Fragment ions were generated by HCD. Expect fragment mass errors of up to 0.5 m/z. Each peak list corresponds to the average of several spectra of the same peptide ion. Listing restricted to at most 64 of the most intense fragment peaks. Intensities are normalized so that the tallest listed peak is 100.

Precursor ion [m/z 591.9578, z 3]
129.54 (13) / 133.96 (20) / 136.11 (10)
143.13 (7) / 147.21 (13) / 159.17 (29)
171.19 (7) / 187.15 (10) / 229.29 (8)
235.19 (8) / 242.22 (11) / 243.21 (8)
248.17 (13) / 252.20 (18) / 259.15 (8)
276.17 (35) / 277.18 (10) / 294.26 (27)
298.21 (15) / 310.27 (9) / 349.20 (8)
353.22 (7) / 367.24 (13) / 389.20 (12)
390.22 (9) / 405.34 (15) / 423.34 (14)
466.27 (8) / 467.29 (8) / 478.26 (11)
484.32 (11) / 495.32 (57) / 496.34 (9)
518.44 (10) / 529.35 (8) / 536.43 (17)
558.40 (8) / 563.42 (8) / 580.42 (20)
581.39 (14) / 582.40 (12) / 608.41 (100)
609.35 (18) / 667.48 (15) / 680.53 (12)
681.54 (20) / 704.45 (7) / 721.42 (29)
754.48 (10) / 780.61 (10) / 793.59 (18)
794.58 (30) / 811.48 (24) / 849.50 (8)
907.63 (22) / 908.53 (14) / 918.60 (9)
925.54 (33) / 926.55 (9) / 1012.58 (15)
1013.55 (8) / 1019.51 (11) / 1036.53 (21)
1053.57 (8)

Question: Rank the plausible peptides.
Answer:
#1 NHDQLLQNGSMLEFK (prob. 0.99)

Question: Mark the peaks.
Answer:
y1 147.21
b2-NH3 235.19
b4^2 248.17
b2 252.20
y2-H2O 276.17
y2 294.26
b3-H2O 349.20
b3 367.24
y3-H2O 405.34
y3 423.34
a4 467.29
b4-NH3 478.26
b4 495.32
b4 iso1 496.34
y4-H2O or y9-H2O^2 518.44
y4 536.43
a5 580.42
b5 608.41
b5 iso1 609.35
y5 667.48
b6 721.42
y6 754.48
y7 811.48
b7 849.50
y8 925.54
y8 iso1 926.55
y9-NH3 1036.53
y9 1053.57

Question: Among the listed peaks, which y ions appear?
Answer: y1, y2, y3, y4, y5, y6, y7, y8 and y9.

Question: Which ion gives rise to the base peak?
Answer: The peak at m/z 608.41 is b5: the first 5 residues (NHDQL), charge 1+.